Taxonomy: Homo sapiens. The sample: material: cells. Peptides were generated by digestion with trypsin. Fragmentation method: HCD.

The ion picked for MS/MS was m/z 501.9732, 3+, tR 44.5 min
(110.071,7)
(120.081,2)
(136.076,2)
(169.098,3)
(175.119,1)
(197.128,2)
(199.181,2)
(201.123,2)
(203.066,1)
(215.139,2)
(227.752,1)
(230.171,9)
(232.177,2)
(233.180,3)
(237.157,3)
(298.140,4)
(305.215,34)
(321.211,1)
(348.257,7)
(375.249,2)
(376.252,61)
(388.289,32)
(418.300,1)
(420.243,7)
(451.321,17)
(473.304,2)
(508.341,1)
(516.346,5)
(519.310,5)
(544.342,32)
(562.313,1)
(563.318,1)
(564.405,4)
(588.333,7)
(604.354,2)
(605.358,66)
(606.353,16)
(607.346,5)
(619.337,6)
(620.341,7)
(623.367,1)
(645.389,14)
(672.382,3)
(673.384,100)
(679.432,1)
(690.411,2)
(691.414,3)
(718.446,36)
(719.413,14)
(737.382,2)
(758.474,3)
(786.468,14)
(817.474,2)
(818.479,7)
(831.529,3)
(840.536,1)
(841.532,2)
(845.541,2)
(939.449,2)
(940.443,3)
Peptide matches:
1) [TMTpro]-APAEILN[Ammonia-loss]GK[TMTpro] (favoured)
Observed mass: 1502.898 Da
Ions assigned:
(110.071,7) = ?
(120.081,2) = ?
(136.076,2) = ?
(169.098,3) = internal PA
(175.119,1) = ?
(197.128,2) = ?
(199.181,2) = ?
(201.123,2) = ?
(203.066,1) = ?
(215.139,2) = ?
(227.752,1) = ?
(230.171,9) = ?
(232.177,2) = ?
(233.180,3) = ?
(237.157,3) = ?
(298.140,4) = internal PAE
(305.215,34) = whole tag
(321.211,1) = ?
(348.257,7) = a1
(375.249,2) = ?
(376.252,61) = b1
(388.289,32) = ?
(418.300,1) = ?
(420.243,7) = ?
(451.321,17) = y1
(473.304,2) = b2
(508.341,1) = y2
(516.346,5) = a3
(519.310,5) = ?
(544.342,32) = b3
(562.313,1) = ?
(563.318,1) = ?
(564.405,4) = ?
(588.333,7) = y3-17
(604.354,2) = ?
(605.358,66) = y3
(606.353,16) = ?
(607.346,5) = ?
(619.337,6) = ?
(620.341,7) = ?
(623.367,1) = ?
(645.389,14) = a4
(672.382,3) = ?
(673.384,100) = b4
(679.432,1) = ?
(690.411,2) = ?
(691.414,3) = ?
(718.446,36) = y4
(719.413,14) = ?
(737.382,2) = ?
(758.474,3) = a5
(786.468,14) = b5
(817.474,2) = ?
(818.479,7) = ?
(831.529,3) = y5
(840.536,1) = ?
(841.532,2) = ?
(845.541,2) = ?
(939.449,2) = ?
(940.443,3) = ?